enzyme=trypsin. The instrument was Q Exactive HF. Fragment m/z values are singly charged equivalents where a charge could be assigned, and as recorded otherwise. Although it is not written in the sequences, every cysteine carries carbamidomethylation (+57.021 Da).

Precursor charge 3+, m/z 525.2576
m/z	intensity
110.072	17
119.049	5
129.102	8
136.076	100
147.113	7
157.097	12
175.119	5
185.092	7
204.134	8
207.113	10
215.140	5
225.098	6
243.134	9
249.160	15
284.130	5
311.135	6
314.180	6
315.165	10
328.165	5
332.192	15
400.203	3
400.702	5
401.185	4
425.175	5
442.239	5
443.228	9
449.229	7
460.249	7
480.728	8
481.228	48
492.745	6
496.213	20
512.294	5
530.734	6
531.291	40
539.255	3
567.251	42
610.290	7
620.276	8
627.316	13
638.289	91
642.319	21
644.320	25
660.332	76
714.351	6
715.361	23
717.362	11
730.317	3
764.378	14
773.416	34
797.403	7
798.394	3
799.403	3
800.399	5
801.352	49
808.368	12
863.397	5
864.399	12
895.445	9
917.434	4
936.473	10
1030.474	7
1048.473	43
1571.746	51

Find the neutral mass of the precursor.
That works out to 1572.751 Da: (m/z − 1.00728) × 3.

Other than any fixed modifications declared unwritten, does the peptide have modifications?
No, none to report.

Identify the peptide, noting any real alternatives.
HSEAAAAYIEAQQGK (high, 99%)

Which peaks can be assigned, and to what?
147.113: y1, 204.134: y2, 332.192: y3, 460.249: y4, 531.291: y5, 660.332: y6, 773.416: y7, 936.473: y8, 225.098: b2, 425.175: b4, 496.213: b5, 567.251: b6, 284.130: b6^2, 638.289: b7, 801.352: b8, 401.185: b8^2, 129.102: y1-H2O, 314.180: y3-H2O, 315.165: y3-NH3, 442.239: y4-H2O, 443.228: y4-NH3, 642.319: y6-H2O, 620.276: b7-H2O, 539.255: a6, 610.290: a7, 215.140: int IE-CO, 243.134: int IE, 110.072: imm. H, 136.076: imm. Y